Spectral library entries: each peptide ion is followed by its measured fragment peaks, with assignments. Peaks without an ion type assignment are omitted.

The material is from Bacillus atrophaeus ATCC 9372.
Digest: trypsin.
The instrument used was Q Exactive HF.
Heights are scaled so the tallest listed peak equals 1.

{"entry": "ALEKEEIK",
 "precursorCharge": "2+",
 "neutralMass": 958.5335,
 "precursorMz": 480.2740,
 "ions": [[84.081, 0.62, "imm. K-NH3"], [86.097, 0.49, "imm. L/I"], [129.103, 0.64, "y1-H2O"], [130.086, 0.27, "y1-NH3"], [147.112, 0.49, "y1"], [157.134, 1.00, "a2"], [185.128, 0.35, "b2"], [260.196, 0.36, "y2"], [379.212, 0.14, "y6-H2O^2"], [444.751, 0.31, "y7^2"], [518.277, 0.13, "y4"], [646.379, 0.25, "y5"], [775.414, 0.40, "y6"]]}
Confidence: 0.99

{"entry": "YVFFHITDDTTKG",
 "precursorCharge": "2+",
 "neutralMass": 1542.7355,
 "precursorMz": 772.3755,
 "ions": [[110.071, 0.28, "imm. H"], [120.081, 0.31, "imm. F"], [136.075, 0.71, "imm. Y"], [187.107, 0.17, "y2-NH3"], [204.134, 0.54, "y2"], [212.138, 0.08, "internal TK-H2O"], [230.150, 0.24, "internal TK"], [235.143, 1.00, "a2"], [251.151, 0.12, "internal HI"], [263.139, 0.80, "b2"], [285.133, 0.16, "internal FH"], [305.182, 0.14, "y3"], [406.229, 0.14, "y4"], [410.204, 0.43, "b3"], [432.203, 0.28, "internal FFH"], [494.241, 0.35, "y9^2"], [521.254, 0.20, "y5"], [567.776, 0.08, "y10^2"], [636.283, 0.13, "y6"], [641.308, 0.24, "y11^2"], [666.339, 0.30, "a5"], [690.842, 0.14, "y12^2"], [694.335, 0.27, "b5"], [737.328, 0.42, "y7"], [807.418, 0.25, "b6"], [850.421, 0.46, "y8"], [908.468, 0.09, "b7"], [987.476, 0.67, "y9"], [1023.492, 0.13, "b8"], [1134.543, 0.25, "y10"], [1138.517, 0.24, "b9"], [1221.555, 0.08, "b10-H2O"], [1281.616, 0.41, "y11"]]}
Confidence: 0.99

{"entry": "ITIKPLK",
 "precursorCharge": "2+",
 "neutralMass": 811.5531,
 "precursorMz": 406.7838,
 "ions": [[70.066, 0.16, "imm. P"], [84.081, 0.34, "imm. K-NH3"], [86.097, 1.00, "imm. L/I"], [129.103, 0.30, "y1-H2O"], [130.086, 0.13, "y1-NH3"], [147.113, 0.30, "y1"], [183.149, 0.03, "internal PL-CO"], [187.144, 0.23, "a2"], [197.127, 0.04, "b2-H2O"], [211.146, 0.03, "internal PL"], [215.139, 0.10, "b2"], [339.241, 0.04, "y3-H2O"], [350.241, 0.09, "y6^2"], [357.249, 0.37, "y3"], [485.341, 0.08, "y4"], [598.428, 0.07, "y5"], [699.473, 0.06, "y6"]]}
Confidence: 0.99